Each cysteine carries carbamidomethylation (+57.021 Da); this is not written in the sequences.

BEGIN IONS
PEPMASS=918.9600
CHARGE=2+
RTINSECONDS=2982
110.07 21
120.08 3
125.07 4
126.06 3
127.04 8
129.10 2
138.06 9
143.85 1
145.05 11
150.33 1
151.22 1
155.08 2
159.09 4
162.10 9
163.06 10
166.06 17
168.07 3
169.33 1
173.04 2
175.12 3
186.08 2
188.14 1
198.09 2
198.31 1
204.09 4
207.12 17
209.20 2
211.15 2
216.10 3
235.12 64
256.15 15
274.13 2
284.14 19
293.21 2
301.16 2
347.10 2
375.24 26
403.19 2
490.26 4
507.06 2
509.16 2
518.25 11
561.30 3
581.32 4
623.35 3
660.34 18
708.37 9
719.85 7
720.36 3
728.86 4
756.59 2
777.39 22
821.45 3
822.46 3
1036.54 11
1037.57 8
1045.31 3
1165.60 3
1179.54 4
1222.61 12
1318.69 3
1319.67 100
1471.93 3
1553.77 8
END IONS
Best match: PWPHPGQ[+0.9840]SQLFADLSR - 95%
PTMs: deamidation on Q7; Monoisotopic mass: 1835.8955 Da; Backbone bonds with an ion: 12 of 15; Protein: Amine oxidase [copper-containing] 2 (AOC2, O75106); Protein positions: 46-61; Organism: Homo sapiens; Residues the ladder does not order: P1-W2, S8-Q9, L14-S15
Assigned peaks: y(1) at 175.12, y(3) at 375.24, y(4) at 490.26, y(5) at 561.30, y(6) at 708.37, y(7) at 821.45, y(9) at 1036.54, y(10) at 1165.60, y(11) at 1222.61, y(12) at 1319.67, y(12)++ at 660.34, y(13)++ at 728.86, y(14) at 1553.77, y(14)++ at 777.39, b(2) at 284.14, b(4) at 518.25, y(13)-H2O++ at 719.85, y(13)-NH3++ at 720.36, a(2) at 256.15, PG internal at 155.08, SQ-H2O internal at 198.09, PH-CO internal at 207.12, SQ internal at 216.10, PH internal at 235.12, imm H at 110.07, imm F at 120.08, imm W at 159.09, y(7) 13C at 822.46

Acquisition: Material from Homo sapiens was analysed. Acquired with HCD fragmentation.